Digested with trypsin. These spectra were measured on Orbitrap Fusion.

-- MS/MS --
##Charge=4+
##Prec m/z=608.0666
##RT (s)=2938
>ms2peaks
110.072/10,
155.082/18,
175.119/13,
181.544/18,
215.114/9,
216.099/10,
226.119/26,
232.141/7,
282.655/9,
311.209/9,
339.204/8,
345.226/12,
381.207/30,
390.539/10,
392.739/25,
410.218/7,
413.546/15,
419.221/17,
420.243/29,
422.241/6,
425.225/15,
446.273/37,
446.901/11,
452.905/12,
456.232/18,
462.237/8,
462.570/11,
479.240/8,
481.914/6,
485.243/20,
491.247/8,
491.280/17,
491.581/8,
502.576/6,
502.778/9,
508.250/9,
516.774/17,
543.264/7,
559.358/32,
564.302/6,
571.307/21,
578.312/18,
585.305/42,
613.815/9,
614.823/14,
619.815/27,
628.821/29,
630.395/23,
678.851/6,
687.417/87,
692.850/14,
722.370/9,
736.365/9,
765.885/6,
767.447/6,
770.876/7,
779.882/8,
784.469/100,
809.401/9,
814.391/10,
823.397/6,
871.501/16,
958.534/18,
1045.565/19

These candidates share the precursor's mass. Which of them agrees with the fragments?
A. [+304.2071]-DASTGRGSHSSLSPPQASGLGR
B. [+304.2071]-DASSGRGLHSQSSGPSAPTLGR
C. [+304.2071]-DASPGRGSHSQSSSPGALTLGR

C - [+304.2071]-DASPGRGSHSQSSSPGALTLGR. Matching b and y ions: 6 for A, 8 for B and 25 for C.

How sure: 0.99
What each peak is: 175.119: y1, 232.141: y2, 345.226: y3, 446.273: y4, 559.358: y5, 630.395: y6, 687.417: y7, 784.469: y8, 392.739: y8++, 871.501: y9, 958.534: y10, 1045.565: y11, 420.243: b1, 491.280: b2, 578.312: b3, 516.774: b8++, 585.305: b9++, 390.539: b9+++, 628.821: b10++, 692.850: b11++, 462.237: b11+++, 736.365: b12++, 491.247: b12+++, 779.882: b13++, 823.397: b14++, 215.114: y2-NH3, 767.447: y8-NH3, 619.815: b10-H2O++, 770.876: b13-H2O++, 814.391: b14-H2O++, 155.082: internal PG, 216.099: internal SQ, 226.119: internal PGA, 339.204: internal PGAL, 110.072: imm. H, 462.570: b11+++ isotope, 491.581: b12+++ isotope